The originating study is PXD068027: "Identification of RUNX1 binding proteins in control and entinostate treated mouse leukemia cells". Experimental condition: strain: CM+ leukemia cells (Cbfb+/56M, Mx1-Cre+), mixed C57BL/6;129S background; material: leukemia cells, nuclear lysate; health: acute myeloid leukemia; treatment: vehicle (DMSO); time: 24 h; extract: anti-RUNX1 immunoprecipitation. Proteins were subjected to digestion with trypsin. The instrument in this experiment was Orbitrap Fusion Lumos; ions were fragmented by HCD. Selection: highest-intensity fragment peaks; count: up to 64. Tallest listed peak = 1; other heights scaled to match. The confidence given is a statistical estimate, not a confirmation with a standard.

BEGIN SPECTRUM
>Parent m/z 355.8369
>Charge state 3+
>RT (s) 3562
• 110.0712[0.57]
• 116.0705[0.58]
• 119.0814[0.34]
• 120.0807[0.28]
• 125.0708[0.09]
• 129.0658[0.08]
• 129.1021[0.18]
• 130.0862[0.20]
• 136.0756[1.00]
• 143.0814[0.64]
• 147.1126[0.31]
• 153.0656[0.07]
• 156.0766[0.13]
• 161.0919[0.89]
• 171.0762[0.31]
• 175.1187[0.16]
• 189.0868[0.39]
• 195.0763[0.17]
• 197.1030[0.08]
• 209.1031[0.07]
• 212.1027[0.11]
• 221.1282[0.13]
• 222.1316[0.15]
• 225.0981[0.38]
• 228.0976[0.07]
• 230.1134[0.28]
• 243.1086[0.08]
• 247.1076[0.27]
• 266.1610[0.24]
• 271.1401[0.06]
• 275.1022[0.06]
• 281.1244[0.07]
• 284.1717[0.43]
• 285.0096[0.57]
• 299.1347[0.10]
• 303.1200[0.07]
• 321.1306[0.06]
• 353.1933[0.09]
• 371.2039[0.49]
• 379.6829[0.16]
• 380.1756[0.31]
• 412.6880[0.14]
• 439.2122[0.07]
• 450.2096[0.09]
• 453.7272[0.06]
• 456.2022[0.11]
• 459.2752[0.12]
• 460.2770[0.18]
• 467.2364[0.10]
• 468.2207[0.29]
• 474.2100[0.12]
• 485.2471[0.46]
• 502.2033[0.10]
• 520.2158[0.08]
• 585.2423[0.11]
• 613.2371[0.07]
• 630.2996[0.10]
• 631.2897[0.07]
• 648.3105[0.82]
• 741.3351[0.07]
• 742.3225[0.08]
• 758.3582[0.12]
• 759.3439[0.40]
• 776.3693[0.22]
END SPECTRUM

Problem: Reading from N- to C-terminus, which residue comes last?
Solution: Lysine, i.e. K.

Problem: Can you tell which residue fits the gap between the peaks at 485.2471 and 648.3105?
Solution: Gap of 163.0634 observed, consistent with residue mass 163.0633 for tyrosine (Y).

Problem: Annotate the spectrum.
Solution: 147.1126: y1 | 284.1717: y2 | 371.2039: y3 | 485.2471: y4 | 648.3105: y5 | 776.3693: y6 | 439.2122: y7^2 | 189.0868: b2 | 129.1021: y1-H2O | 130.0862: y1-NH3 | 266.1610: y2-H2O | 353.1933: y3-H2O | 467.2364: y4-H2O | 468.2207: y4-NH3 | 630.2996: y5-H2O | 631.2897: y5-NH3 | 758.3582: y6-H2O | 759.3439: y6-NH3 | 379.6829: y6-H2O^2 | 380.1756: y6-NH3^2 | 474.2100: y8-NH3^2 | 171.0762: b2-H2O | 161.0919: a2 | 197.1030: int. SH-CO | 212.1027: int. TQ-H2O | 225.0981: int. SH | 230.1134: int. TQ | 502.2033: int. YNSH | 110.0712: imm H | 136.0756: imm Y

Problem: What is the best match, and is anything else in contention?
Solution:
* TSTQYNSHK - almost certain

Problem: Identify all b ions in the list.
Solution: b2.